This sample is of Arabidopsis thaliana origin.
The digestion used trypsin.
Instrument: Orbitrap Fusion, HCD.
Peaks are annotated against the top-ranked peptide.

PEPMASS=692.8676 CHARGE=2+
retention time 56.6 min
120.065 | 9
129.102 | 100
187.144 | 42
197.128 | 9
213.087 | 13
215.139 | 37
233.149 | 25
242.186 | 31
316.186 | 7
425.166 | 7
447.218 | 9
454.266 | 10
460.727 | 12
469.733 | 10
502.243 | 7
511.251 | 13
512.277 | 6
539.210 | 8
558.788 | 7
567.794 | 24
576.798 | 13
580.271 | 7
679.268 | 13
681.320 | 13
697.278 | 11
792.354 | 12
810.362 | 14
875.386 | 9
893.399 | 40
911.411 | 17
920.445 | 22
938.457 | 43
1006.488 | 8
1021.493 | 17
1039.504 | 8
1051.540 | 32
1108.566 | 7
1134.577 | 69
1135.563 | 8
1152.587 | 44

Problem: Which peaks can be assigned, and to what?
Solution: 120.065 [y1 +T]; 233.149 [y2 +I]; 242.186 [b2 +IK]; 454.266 [b4 +PD]; 938.457 [b9]; 469.733 [b9(2+)]; 1051.540 [b10 +I]; 1152.587 [b11 +T]; 576.798 [b11(2+)]; 215.139 [y2-H2O]; 316.186 [y3-H2O]; 920.445 [b9-H2O]; 460.727 [b9-H2O(2+)]; 1134.577 [b11-H2O]; 1135.563 [b11-NH3]; 567.794 [b11-H2O(2+)]; 213.087 [int. PD]; 425.166 [int. PDPD]; 539.210 [int. PDPDN]

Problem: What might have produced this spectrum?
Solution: IKPDPDNGTITIT
Reliability: firm, 99%